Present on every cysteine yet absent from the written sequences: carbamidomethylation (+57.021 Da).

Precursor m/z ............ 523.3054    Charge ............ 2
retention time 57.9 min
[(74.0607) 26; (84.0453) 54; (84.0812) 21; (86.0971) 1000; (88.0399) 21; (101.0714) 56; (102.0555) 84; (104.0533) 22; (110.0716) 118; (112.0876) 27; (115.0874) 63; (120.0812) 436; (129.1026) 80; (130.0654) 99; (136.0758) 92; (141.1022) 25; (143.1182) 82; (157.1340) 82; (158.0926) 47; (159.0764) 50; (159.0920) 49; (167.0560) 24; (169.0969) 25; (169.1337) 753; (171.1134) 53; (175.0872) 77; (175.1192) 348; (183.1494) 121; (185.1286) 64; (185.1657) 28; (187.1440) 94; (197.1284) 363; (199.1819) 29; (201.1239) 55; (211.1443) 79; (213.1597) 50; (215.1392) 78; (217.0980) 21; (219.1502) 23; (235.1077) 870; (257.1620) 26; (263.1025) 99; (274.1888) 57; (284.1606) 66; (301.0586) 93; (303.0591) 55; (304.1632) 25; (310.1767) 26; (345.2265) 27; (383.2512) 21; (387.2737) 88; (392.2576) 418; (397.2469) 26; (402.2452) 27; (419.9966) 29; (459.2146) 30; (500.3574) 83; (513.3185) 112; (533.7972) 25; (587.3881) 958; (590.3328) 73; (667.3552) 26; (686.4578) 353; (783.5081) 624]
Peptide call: DFPVSLLVR (firm)
PTMs: none | Chemical formula: C49H80N12O13 | Intensity explained: 75% | Bonds covered: 7 of 8 | Taxon: Frankia alni
Peak labels: 86.0971 imm. L/I | 587.3881 y5 | 235.1077 a2 | 169.1337 internal-PV-CO | 783.5081 y7 | 120.0812 imm. F | 392.2576 y7^2+ | 197.1284 internal-PV | 686.4578 y6 | 175.1192 y1 | 263.1025 b2 | 387.2737 y3 | 500.3574 y4 | 284.1606 internal-PVS | 274.1888 y2 | 201.1239 internal-SL | 213.1597 internal-LV | 158.0926 y1-NH3 | 185.1657 internal-LV-CO | 112.0876 imm. R-NH3 | 257.1620 y2-NH3 | 397.2469 internal-PVSL | 383.2512 y7-H2O^2+ | 88.0399 a1

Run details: Sample origin: Frankia alni ACN14a. Sample conditions: strain: ACN14a. Digestion of the proteins employed trypsin. These spectra were measured on Q Exactive.